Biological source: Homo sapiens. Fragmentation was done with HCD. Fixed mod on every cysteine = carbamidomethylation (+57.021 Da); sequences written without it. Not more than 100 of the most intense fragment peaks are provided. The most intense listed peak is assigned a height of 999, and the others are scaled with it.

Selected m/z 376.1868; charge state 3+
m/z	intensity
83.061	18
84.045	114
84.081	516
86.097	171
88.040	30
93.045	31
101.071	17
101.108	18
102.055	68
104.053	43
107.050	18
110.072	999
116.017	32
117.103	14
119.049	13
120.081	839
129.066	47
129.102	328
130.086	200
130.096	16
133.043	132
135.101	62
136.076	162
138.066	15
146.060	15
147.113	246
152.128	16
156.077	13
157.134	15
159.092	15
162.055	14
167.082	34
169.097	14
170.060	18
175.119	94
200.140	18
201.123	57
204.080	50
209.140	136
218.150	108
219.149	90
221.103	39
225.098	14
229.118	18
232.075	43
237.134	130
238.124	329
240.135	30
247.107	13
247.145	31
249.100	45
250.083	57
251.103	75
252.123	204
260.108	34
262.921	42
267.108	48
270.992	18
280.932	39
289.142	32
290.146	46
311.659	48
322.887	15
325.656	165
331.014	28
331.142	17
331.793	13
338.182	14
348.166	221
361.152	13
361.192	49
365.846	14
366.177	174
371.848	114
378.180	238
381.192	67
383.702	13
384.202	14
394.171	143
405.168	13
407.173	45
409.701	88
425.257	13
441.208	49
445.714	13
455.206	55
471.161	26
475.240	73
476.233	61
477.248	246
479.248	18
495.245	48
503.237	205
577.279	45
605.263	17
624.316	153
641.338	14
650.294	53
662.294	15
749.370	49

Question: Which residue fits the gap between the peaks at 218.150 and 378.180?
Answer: Measured gap 160.030 versus residue mass 160.031: a match to cysteine (C) with carbamidomethylation.

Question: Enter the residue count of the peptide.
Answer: Residue count: 9.

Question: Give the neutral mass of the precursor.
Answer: Applying (m/z − 1.00728) × 3 yields 1125.539 Da.

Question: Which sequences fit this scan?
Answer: HVEHFVCAK (firm)

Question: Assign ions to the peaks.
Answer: imm(E-H2O) = 84.045 | imm(K-NH3) = 84.081 | imm(K) = 101.108 | imm(E) = 102.055 | imm(H) = 110.072 | imm(F) = 120.081 | y1-H2O = 129.102 | y1-NH3 = 130.086 | imm(C(cam)) = 133.043 | y1 = 147.113 | y2-H2O = 200.140 | y2-NH3 = 201.123 | int(CA-CO) = 204.080 | a2 = 209.140 | y2 = 218.150 | int(FV-CO) = 219.149 | int(VE) = 229.118 | int(CA) = 232.075 | b2 = 237.134 | int(FV) = 247.145 | int(EH-H2O) = 249.100 | b4++ = 252.123 | int(VC) = 260.108 | int(EH) = 267.108 | b5++ = 325.656 | int(VCA) = 331.142 | a3 = 338.182 | b3-H2O = 348.166 | y3-NH3 = 361.152 | b3 = 366.177 | y3 = 378.180 | y6++ = 381.192 | int(HFV) = 384.202 | int(FVC) = 407.173 | y7++ = 445.714 | b7++ = 455.206 | a4 = 475.240 | y4 = 477.248 | y8++ = 495.245 | b4 = 503.237 | y5 = 624.316 | b6 = 749.370